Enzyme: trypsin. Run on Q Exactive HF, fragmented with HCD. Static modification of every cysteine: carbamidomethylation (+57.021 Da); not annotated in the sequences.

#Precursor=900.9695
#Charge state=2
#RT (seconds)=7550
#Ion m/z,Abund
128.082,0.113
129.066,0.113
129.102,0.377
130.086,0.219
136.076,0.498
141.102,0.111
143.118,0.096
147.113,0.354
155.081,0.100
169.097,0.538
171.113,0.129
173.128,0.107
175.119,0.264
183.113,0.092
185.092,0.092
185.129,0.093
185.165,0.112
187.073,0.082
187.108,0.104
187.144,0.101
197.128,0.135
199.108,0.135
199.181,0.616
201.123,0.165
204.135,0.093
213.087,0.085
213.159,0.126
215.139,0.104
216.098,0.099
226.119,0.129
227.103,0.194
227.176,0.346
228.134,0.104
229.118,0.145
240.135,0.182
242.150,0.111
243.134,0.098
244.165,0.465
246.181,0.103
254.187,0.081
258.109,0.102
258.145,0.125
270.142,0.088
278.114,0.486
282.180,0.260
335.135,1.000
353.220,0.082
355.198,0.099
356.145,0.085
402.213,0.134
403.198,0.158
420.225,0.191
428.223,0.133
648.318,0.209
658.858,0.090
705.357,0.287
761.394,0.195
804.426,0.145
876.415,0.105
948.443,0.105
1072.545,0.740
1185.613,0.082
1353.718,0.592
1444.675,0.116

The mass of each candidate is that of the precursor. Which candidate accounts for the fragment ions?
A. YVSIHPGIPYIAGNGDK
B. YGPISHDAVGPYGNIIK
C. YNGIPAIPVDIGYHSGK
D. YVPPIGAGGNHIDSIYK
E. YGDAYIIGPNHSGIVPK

Select C (YNGIPAIPVDIGYHSGK).

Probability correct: 99%
What each peak is:
m/z 129.102: y1-H2O
m/z 130.086: y1-NH3
m/z 136.076: imm. Y
m/z 147.113: y1
m/z 187.108: y2-NH3
m/z 204.135: y2
m/z 278.114: b2
m/z 282.180: int IPA
m/z 335.135: b3
m/z 428.223: y4
m/z 648.318: y6
m/z 761.394: y7
m/z 876.415: y8
m/z 1072.545: y10
m/z 1185.613: y11
m/z 1353.718: y13